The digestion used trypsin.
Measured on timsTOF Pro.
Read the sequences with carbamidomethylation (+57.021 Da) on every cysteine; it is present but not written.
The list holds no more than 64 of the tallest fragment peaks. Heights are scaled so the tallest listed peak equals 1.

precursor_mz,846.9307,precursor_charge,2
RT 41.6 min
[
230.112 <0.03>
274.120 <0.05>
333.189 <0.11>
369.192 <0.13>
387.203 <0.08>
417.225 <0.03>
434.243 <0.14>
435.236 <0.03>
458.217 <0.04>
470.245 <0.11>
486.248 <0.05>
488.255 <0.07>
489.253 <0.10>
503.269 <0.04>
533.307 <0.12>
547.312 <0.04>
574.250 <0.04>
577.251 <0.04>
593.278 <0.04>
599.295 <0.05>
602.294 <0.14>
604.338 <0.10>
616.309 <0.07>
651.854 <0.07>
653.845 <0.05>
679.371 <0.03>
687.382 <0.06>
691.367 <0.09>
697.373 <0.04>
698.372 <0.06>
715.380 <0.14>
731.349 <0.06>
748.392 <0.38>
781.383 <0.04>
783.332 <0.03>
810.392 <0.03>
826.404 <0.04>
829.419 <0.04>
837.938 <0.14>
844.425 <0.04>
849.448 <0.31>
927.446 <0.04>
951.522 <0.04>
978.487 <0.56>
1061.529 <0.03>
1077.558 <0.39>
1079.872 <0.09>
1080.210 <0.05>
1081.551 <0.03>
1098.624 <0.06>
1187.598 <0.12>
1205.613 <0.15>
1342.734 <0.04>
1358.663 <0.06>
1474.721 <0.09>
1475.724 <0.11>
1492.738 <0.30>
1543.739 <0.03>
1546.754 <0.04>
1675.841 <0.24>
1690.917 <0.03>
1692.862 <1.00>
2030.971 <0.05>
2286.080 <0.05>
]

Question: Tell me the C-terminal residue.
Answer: K = lysine.

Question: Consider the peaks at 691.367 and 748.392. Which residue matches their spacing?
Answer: Gap: 57.025 | Match: glycine (G) | Residue mass: 57.021

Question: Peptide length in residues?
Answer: Peptide length = 15 residues.

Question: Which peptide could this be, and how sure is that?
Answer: ISWTQVETGSAVTWK [confident]

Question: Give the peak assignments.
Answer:
m/z 230.112: internal TQ
m/z 274.120: internal SW
m/z 333.189: y_2
m/z 369.192: b_3-18
m/z 387.203: b_3
m/z 434.243: y_3
m/z 470.245: b_4-18
m/z 488.255: b_4
m/z 533.307: y_4
m/z 604.338: y_5
m/z 616.309: b_5
m/z 653.845: y_12^2
m/z 687.382: a_6
m/z 691.367: y_6
m/z 697.373: b_6-18
m/z 715.380: b_6
m/z 748.392: y_7
m/z 781.383: y_14-18^2
m/z 826.404: b_7-18
m/z 837.938: parent-18^2
m/z 844.425: b_7
m/z 849.448: y_8
m/z 927.446: b_8-18
m/z 978.487: y_9
m/z 1077.558: y_10
m/z 1187.598: y_11-18
m/z 1205.613: y_11
m/z 1474.721: y_13-18
m/z 1475.724: y_13-17
m/z 1492.738: y_13
m/z 1546.754: b_14
m/z 1692.862: parent

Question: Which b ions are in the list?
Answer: b3, b4, b5, b6, b7 and b14.

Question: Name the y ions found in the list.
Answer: y2, y3, y4, y5, y6, y7, y8, y9, y10, y11, y12 and y13.